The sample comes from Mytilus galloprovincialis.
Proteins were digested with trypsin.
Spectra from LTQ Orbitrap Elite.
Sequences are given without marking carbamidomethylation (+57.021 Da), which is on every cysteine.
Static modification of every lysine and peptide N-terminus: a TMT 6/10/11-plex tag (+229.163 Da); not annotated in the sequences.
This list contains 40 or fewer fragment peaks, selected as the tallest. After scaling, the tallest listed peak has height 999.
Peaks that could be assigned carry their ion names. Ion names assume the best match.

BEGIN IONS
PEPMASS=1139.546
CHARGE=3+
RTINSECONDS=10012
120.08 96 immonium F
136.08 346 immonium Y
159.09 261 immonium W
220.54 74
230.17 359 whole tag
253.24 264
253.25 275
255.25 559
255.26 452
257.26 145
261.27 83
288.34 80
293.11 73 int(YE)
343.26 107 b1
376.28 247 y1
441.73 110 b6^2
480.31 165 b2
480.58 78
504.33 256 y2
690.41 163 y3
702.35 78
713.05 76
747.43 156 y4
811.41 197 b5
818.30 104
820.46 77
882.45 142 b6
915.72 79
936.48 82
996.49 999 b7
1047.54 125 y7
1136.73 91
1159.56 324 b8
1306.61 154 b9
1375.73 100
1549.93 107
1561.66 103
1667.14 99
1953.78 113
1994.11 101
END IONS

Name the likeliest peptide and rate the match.
IHSEDANYFYELWTAQGDQGDGWQK
Confidence in the match: 99%
Lower-ranked matches: none

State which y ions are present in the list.
y1, y2, y3, y4 and y7.

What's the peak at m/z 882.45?
The ion observed at m/z 882.45 is b6. It represents the first 6 residues (IHSEDA), charge 1+.

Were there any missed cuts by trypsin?
The peptide contains none.

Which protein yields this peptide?
Uncharacterized protein (MGAL_10B050746, A0A8B6G4M7), residues 288 to 312.